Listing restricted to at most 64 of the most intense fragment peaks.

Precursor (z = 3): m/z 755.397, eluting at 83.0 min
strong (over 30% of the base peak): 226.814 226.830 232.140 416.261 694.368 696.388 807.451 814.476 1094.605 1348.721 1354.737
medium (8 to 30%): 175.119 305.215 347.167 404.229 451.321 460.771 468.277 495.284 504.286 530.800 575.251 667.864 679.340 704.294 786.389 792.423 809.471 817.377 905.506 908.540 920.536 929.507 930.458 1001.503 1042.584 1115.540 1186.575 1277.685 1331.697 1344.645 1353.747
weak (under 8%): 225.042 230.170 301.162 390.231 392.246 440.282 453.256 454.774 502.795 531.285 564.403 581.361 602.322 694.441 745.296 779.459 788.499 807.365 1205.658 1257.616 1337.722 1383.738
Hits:
  (tmtpro)-STSNILSAANALIENNN(deam)GR [99%]
Monoisotopic mass: 2263.1729 Da; Explained intensity: 29%; Observed mass: 2263.169 Da; Order not shown by the fragments: T2-N4
Labelled peaks: {"694.368": "b4", "807.451": "b5", "232.140": "y2", "817.377": "y7", "930.458": "y8", "704.294": "y6", "175.119": "y1", "1115.540": "y10", "920.536": "b6", "575.251": "y5", "1344.645": "y13", "305.215": "cleaved tag", "347.167": "y3", "1001.503": "y9", "1186.575": "y11", "779.459": "a5", "1257.616": "y12", "392.246": "b1"}

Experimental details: The sample was digested using trypsin. The instrument was Orbitrap Fusion Lumos.